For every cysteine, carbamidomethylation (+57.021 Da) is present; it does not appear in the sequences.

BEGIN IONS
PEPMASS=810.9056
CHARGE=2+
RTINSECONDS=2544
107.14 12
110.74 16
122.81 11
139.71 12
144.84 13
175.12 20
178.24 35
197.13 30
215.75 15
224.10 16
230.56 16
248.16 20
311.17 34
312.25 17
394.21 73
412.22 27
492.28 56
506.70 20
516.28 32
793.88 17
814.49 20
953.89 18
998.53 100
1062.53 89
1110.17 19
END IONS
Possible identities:
1. (+26)-LGNTFPEITAM(ox)QTR (35%)
2. something else (65%)
Observed mass: 1619.797 Da
Assignments: y9-CH4SO at 998.53, y9 at 1062.53, b4-H2O at 394.21, b3 at 311.17, b2 at 197.13, b4 at 412.22, y1 at 175.12

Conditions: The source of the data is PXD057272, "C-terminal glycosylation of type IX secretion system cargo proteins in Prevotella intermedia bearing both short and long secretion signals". Organism(s): Prevotella intermedia ATCC 25611 = DSM 20706. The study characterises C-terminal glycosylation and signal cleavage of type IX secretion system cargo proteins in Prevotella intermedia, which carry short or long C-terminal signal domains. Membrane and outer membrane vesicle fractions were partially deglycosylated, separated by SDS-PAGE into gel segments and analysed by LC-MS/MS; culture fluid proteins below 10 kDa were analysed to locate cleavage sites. The sample: strain: ATCC 25611; medium: brain-heart infusion and tryptic soy broth with hemin, vitamin K and cysteine; time: 24 h growth. Protein cleavage by trypsin. The data come from Orbitrap Fusion Lumos.